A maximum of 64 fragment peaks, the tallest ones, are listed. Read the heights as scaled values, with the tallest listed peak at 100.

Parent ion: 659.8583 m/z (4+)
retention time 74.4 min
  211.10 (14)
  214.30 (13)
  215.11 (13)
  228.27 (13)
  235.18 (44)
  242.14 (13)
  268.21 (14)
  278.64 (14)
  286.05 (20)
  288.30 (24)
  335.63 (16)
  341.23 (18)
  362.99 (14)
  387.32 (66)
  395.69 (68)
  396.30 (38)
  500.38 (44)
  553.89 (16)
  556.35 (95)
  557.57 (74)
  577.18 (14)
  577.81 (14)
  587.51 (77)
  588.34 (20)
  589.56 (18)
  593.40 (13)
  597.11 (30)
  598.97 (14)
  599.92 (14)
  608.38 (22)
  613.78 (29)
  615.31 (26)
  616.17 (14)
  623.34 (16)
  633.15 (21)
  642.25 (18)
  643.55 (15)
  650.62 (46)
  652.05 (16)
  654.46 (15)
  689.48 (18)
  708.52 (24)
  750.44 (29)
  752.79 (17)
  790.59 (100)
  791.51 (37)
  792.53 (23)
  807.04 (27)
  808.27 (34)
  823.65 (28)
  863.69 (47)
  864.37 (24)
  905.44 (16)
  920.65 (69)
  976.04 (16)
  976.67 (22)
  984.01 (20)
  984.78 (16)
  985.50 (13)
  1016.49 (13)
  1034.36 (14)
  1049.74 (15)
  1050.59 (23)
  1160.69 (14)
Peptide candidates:
#1 GVEATLVQLLDTGILHADPHPGNLR, probability 0.99
Modified residues: none | Elemental formula: C116H190N34O36 | Share of listed intensity explained: 26% | Backbone bonds with an ion: 9 of 24 | Order not fixed by the main ion series: G1-V7, Q8-L9, T12-H16, P19-H20, P21-N23, L24-R25
Identified fragments: [(288.30, "y2"), (556.35, "y5"), (790.59, "y7"), (905.44, "y8"), (976.67, "y9"), (500.38, "y14³⁺"), (807.04, "y15²⁺"), (863.69, "y16²⁺"), (984.01, "y18²⁺"), (268.21, "b3-H2O"), (791.51, "y7+i")]

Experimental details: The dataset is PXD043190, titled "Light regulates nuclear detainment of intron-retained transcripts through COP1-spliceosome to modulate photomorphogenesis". Sample species: Arabidopsis thaliana. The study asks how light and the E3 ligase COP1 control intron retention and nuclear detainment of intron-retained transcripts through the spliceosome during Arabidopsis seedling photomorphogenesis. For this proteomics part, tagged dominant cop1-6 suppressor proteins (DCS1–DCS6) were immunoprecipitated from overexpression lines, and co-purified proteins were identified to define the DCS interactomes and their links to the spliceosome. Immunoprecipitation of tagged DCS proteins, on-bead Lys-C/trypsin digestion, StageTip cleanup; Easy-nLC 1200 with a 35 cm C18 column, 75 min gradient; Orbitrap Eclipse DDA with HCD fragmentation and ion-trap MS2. Conditions of this sample: genotype: DCS4 overexpression (Flag tag); treatment: immunoprecipitation bait DCS4 (Flag tag). The digest was prepared with trypsin. For these spectra the fragmentation method was HCD. Expect fragment mass errors of up to 0.5 m/z.